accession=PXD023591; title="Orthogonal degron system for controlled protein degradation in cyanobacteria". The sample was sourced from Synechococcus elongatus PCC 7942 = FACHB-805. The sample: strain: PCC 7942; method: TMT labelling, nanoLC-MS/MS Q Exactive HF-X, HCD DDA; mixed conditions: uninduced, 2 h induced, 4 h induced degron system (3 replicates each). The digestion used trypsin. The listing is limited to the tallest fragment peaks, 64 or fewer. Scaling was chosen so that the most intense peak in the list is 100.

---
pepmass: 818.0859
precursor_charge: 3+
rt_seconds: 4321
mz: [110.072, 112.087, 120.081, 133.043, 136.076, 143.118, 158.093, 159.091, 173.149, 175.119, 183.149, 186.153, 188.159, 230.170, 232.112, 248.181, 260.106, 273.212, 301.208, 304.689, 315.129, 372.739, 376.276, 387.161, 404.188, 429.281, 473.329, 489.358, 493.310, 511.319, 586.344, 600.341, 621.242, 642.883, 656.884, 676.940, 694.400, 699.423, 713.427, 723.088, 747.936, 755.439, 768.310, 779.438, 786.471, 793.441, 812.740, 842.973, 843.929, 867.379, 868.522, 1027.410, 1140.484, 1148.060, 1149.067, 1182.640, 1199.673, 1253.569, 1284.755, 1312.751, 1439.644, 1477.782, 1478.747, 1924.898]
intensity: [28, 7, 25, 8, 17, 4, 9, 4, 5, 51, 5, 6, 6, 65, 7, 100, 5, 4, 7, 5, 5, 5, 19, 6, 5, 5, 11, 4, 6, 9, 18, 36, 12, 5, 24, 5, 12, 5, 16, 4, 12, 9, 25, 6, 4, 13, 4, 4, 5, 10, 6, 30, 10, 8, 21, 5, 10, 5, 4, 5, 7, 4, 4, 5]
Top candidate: [TMT6plex]-AARPFIQGELIC[Carbamidomethyl]VFGC[Carbamidomethyl]GGDR (99%)
Formula: C104[13C]4H171N30[15N]O30S2
Theoretical neutral mass: 2451.2354 Da
Error: +0.2 ppm
Explained intensity: 57%
Bond coverage: 11 of 19
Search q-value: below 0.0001
Neutral mass: 2451.236 Da
Residues the ladder does not order: A2-R3, P4-Q7, G8-E9, G15-C16, G17-D19
Peak annotations:
- 112.087: immonium R-NH3
- 120.081: immonium F
- 133.043: immonium C(cam)
- 158.093: y1-NH3
- 175.119: y1
- 230.170: whole tag
- 232.112: internal-C[Carbamidomethyl]V-CO
- 260.106: internal-C[Carbamidomethyl]V
- 273.212: a1
- 301.208: b1
- 304.689: b4-NH3 2+
- 315.129: internal-QGE
- 387.161: y4-NH3
- 404.188: y4
- 511.319: b3-NH3
- 600.341: b9 2+
- 621.242: y6
- 656.884: b10 2+
- 713.427: b11 2+
- 755.439: b5-NH3
- 768.310: y7
- 793.441: b12 2+
- 842.973: b13 2+
- 867.379: y8
- 868.522: b6-NH3
- 1027.410: y9
- 1140.484: y10
- 1182.640: b9-NH3
- 1199.673: b9
- 1253.569: y11
- 1312.751: b10
- 1439.644: y13
- 1924.898: y17